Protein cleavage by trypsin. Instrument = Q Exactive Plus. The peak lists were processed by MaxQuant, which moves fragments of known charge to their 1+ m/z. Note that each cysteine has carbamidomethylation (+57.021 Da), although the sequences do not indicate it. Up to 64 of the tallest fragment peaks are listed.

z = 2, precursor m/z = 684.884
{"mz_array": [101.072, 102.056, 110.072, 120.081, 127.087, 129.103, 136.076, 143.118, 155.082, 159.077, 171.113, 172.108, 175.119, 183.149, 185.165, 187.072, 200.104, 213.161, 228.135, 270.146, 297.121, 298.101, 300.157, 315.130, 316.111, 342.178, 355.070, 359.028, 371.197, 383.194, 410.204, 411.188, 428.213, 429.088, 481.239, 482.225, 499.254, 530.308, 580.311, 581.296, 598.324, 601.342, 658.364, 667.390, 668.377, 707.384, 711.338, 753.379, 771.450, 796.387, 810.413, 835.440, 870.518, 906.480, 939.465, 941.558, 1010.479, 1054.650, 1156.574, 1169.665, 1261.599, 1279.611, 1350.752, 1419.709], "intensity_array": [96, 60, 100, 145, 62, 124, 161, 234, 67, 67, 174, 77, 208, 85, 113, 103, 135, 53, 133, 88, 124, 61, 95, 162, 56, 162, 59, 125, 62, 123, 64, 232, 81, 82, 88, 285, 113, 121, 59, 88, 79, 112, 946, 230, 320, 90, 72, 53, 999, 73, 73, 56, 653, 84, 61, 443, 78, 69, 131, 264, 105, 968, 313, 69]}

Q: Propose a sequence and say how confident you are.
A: QADLAVIGAGGAGLR
Conf.: firm, 99%
Runners-up: none close

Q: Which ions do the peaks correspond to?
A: y1+ at 175.119 | y6+ at 530.308 | y7+ at 601.342 | y8+ at 658.364 | y9+ at 771.450 | y10+ at 870.518 | y11+ at 941.558 | y12+ at 1054.650 | y13+ at 1169.665 | b2+ at 200.104 | b3+ at 315.130 | b4+ at 428.213 | b5+ at 499.254 | b6+ at 598.324 | b3-H2O+ at 297.121 | b3-NH3+ at 298.101 | b4-H2O+ at 410.204 | b4-NH3+ at 411.188 | b5-H2O+ at 481.239 | b5-NH3+ at 482.225 | b6-H2O+ at 580.311 | b6-NH3+ at 581.296 | a1+ at 101.072 | a2+ at 172.108 | internal AV-CO at 143.118 | internal AD-CO at 159.077 | internal AV at 171.113 | internal VI-CO at 185.165 | internal AD at 187.072 | internal VI at 213.161 | internal ADL at 300.157 | internal ADLA at 371.197